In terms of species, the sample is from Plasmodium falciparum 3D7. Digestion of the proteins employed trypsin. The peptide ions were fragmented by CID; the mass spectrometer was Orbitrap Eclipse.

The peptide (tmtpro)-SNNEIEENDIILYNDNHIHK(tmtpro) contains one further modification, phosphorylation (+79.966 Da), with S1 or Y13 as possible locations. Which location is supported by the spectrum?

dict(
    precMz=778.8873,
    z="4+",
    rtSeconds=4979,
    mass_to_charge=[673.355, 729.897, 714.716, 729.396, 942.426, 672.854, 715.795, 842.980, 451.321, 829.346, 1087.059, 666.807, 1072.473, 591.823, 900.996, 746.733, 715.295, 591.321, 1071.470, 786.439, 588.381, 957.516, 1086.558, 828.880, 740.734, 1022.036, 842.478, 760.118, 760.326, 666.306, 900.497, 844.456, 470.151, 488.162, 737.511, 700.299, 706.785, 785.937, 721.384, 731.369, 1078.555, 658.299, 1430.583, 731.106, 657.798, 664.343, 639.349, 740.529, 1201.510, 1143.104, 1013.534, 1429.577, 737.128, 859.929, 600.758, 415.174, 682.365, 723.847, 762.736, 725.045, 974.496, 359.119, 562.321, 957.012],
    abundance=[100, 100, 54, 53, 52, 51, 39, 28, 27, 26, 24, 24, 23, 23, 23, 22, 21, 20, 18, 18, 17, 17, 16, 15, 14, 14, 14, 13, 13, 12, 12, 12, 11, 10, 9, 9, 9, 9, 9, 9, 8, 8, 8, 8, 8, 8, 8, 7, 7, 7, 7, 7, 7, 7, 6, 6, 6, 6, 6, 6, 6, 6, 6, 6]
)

Agreement with y8²⁺ at 672.854, y9²⁺ at 729.396 and b5 at 942.426 is found for S1 but not for Y13. The peptide is (tmtpro)-S(ph)NNEIEENDIILYNDNHIHK(tmtpro); the site is S1.

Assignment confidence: 99%
Assigned peaks: int(END) = 359.119, y1 = 451.321, int(EEND) = 488.162, y2 = 588.381, y7²⁺ = 591.321, y7²⁺ M+1 = 591.823, y8-NH3²⁺ = 664.343, y8²⁺ = 672.854, b3 = 700.299, y9²⁺ = 729.396, b4-H3PO4 = 731.369, y10²⁺ = 785.937, b4 = 829.346, y11²⁺ = 842.478, b5-H3PO4 = 844.456, b5 = 942.426, y13²⁺ = 957.012, b6 = 1071.470, b6 M+1 = 1072.473, b9 = 1429.577, b9 M+1 = 1430.583